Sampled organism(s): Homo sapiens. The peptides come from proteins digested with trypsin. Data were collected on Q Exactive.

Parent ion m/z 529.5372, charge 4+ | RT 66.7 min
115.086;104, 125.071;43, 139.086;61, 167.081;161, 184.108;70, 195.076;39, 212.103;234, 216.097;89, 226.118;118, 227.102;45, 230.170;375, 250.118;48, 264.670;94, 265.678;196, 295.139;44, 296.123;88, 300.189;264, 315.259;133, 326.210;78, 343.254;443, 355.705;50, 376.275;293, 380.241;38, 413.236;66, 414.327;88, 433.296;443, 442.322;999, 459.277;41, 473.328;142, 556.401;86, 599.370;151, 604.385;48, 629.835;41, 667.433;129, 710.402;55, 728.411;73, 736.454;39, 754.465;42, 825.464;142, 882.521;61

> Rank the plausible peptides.
(tmt)-IVPQSQVPNPES(ph)PGK(tmt)
Conf.: 99%

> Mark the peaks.
- 376.275: y1 +K(tmt)
- 433.296: y2 +G
- 265.678: y3^2 +P
- 343.254: b1 +(tmt)-I
- 442.322: b2 +V
- 667.433: b4 +PQ
- 754.465: b5 +S
- 882.521: b6 +Q
- 599.370: y4-H3PO4
- 300.189: y4-H3PO4^2
- 728.411: y5-H3PO4
- 825.464: y6-H3PO4
- 413.236: y6-H3PO4^2
- 736.454: b5-H2O
- 315.259: a1
- 414.327: a2
- 184.108: internal PN-CO
- 212.103: internal PN
- 216.097: internal QS
- 226.118: internal PQ
- 227.102: internal PE
- 230.170: cleaved tag

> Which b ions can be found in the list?
b1, b2, b4, b5 and b6.

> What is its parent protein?
YEATS domain-containing protein 2 (YEATS2, Q9ULM3), residues 436 to 450.

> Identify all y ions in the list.
y1, y2 and y3.